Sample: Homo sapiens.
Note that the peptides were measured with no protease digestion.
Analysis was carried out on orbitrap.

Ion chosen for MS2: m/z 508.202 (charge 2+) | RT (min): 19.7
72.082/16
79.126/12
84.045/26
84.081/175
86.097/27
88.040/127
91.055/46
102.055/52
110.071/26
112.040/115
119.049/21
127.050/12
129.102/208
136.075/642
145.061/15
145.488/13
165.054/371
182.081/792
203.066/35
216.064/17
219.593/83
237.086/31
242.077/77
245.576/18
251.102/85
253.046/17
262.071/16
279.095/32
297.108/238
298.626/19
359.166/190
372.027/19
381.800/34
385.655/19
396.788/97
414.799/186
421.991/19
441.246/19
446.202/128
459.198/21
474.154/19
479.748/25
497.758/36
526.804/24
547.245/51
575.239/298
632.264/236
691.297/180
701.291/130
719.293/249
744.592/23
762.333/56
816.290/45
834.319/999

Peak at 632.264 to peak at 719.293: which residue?
Gap of 87.029 observed, consistent with residue mass 87.032 for serine (S).

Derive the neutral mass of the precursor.
(m/z − 1.00728) × 2 = 1014.389 Da.

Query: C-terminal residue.
Tyrosine (Y).

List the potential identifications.
RSDSEGSDY (confidence 99%)

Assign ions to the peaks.
834.319: b8
182.081: y1
136.075: imm. Y
575.239: b5
719.293: b7
297.108: y2
632.264: b6
359.166: b3
691.297: a7
701.291: b7-H2O
446.202: b4
88.040: imm. D
102.055: imm. E
547.245: a5
203.066: internal SD
279.095: y2-H2O
84.045: imm. E-H2O
145.061: internal GS
127.050: internal GS-H2O

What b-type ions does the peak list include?
b3, b4, b5, b6, b7 and b8.

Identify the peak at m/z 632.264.
m/z 632.264 is due to b6, that is, the first 6 residues (RSDSEG), charge 1+.

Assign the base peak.
m/z 834.319 is due to b8, that is, the first 8 residues (RSDSEGSD), charge 1+.